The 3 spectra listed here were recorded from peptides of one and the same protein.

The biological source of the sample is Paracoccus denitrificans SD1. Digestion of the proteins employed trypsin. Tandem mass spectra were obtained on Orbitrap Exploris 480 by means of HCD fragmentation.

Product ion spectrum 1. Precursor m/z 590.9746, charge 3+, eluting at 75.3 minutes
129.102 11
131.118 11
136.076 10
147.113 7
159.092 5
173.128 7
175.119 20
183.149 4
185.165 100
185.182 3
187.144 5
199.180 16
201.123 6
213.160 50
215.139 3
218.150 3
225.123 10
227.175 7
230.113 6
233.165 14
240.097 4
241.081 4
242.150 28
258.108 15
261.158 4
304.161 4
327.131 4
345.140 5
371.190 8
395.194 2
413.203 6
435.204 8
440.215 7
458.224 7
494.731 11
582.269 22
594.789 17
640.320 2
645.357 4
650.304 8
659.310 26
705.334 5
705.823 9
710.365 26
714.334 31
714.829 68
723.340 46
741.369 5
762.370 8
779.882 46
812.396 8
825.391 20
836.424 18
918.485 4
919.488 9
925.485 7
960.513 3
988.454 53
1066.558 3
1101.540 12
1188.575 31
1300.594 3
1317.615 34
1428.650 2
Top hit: VLIQESIYDKFMER
Posterior probability: 0.99
Other candidates: nothing close
Identified fragments: imm(Y) = 136.076, internal SI-28 = 173.128, y1 = 175.119, a2 = 185.165, internal LI-28 = 199.180, internal SI = 201.123, b2 = 213.160, internal LI = 227.175, internal QE-28 = 230.113, internal QE-18 = 240.097, internal IQ = 242.150, internal QE = 258.108, y2 = 304.161, internal QES-18 = 327.131, internal QES = 345.140, internal IQE = 371.190, y6^2 = 413.203, y3 = 435.204, internal IQES = 458.224, y7^2 = 494.731, y4 = 582.269, y9^2 = 594.789, y10-18^2 = 650.304, y10^2 = 659.310, y5 = 710.365, y11-18^2 = 714.334, y11-17^2 = 714.829, y11^2 = 723.340, y12^2 = 779.882, y6 = 825.391, y13^2 = 836.424, y7 = 988.454, y8 = 1101.540, y9 = 1188.575, y10-17 = 1300.594, y10 = 1317.615, y11-17 = 1428.650

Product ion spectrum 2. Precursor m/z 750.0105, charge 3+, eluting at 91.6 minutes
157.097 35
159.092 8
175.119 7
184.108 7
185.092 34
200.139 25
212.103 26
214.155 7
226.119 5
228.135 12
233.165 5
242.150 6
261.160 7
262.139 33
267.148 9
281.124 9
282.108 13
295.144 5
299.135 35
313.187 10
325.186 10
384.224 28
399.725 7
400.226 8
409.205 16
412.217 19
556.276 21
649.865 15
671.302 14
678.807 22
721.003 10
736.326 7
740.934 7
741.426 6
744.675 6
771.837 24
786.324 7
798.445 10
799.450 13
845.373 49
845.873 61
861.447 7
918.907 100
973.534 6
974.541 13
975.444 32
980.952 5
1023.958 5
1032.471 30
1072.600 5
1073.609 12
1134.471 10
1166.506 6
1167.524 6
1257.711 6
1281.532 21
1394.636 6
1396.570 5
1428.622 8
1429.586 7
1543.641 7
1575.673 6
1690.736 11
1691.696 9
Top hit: SPNIFFADVAREDDDFFDK
Posterior probability: 0.99
Other candidates: nothing close
Identified fragments: a2 = 157.097, internal PN-28 = 184.108, b2 = 185.092, internal NI-28 = 200.139, internal PN = 212.103, internal NI = 228.135, internal IF-28 = 233.165, internal IF = 261.160, y2 = 262.139, internal FF-28 = 267.148, b3-18 = 281.124, b3-17 = 282.108, internal FF = 295.144, b3 = 299.135, internal PNI = 325.186, a4 = 384.224, y3 = 409.205, b4 = 412.217, y4 = 556.276, y5 = 671.302, y11^2 = 678.807, y18^3 = 721.003, y12^2 = 736.326, y13^2 = 771.837, y6 = 786.324, y14^2 = 845.373, y14^2 M+1 = 845.873, y15^2 = 918.907, y16^2 = 975.444, y17-17^2 = 1023.958, y17^2 = 1032.471

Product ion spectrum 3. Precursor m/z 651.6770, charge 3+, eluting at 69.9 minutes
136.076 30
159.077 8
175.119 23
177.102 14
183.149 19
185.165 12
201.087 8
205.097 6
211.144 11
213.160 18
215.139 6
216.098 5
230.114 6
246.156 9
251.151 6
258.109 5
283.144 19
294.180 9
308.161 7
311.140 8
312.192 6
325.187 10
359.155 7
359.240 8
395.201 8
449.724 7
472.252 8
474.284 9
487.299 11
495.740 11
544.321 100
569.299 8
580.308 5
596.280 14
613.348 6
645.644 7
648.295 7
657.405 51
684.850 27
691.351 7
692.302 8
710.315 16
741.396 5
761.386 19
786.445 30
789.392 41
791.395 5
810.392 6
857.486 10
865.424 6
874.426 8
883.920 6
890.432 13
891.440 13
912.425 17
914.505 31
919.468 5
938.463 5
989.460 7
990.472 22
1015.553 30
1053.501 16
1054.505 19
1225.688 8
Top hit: YFTNTTPITGAEIGQIAR
Posterior probability: 0.90
Other candidates: nothing close
Identified fragments: imm(Y) = 136.076, internal TG = 159.077, y1 = 175.119, internal PI-28 = 183.149, internal AE = 201.087, internal PI = 211.144, internal IT = 215.139, internal TN = 216.098, internal TGA = 230.114, y2 = 246.156, internal GAE = 258.109, a2 = 283.144, internal TPI-18 = 294.180, b2 = 311.140, internal TPI = 312.192, internal TGAE = 359.155, y3 = 359.240, y4 = 487.299, y5 = 544.321, y12^2 = 613.348, y6 = 657.405, b6-18 = 710.315, y7 = 786.445, y8 = 857.486, y9 = 914.505, b8 = 938.463, y10 = 1015.553, y12 = 1225.688
Probably co-isolated: KGFEADLHYEATDWLR, 3+, precursor 650.98. Ions: y3 = 474.284, b6 = 648.295, b7 = 761.386, y7 = 890.432, y8 = 1053.501

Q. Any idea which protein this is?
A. Aldehyde dehydrogenase (adh, A1B4L2).

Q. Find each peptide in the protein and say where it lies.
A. YFTNTTPITGAEIGQIAR (37-54), SPNIFFADVAREDDDFFDK (269-287), VLIQESIYDKFMER (309-322).

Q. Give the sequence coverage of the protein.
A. The peptides cover 51 of the 508 residues, i.e. 10%.